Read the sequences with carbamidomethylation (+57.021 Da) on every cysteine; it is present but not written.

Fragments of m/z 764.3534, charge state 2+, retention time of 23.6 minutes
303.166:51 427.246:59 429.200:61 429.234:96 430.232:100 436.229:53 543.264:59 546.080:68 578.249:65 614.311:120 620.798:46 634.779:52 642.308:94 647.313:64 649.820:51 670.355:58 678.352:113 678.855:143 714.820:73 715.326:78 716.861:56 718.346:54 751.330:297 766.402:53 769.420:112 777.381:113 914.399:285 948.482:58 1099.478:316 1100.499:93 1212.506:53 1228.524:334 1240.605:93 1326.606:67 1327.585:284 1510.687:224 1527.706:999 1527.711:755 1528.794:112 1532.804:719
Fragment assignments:
436.229: y3
751.330: y6
914.399: y7
1099.478: y9
1228.524: y10
1327.585: y11
714.820: y12²⁺
429.234: b4
614.311: b6
777.381: b7
1527.706: p
715.326: y12²⁺ M+1
Proposed sequence: VTVEGQYGEENFR
How sure: confident, 99%
PTMs: none; Elemental formula: C66H98N18O24; Matched intensity: 46%; Precursor neutral mass: 1526.692 Da; Termini: one end was not made by the enzyme; Order taken from the database: G5-Q6, G8-E10, N11-R13

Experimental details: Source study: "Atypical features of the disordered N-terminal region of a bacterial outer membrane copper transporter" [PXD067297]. In terms of species, the sample is from Caulobacter vibrioides NA1000. Sample details: strain: NA1000; medium: PYE. Peptides were produced with trypsin as the protease. Instrument: timsTOF Pro.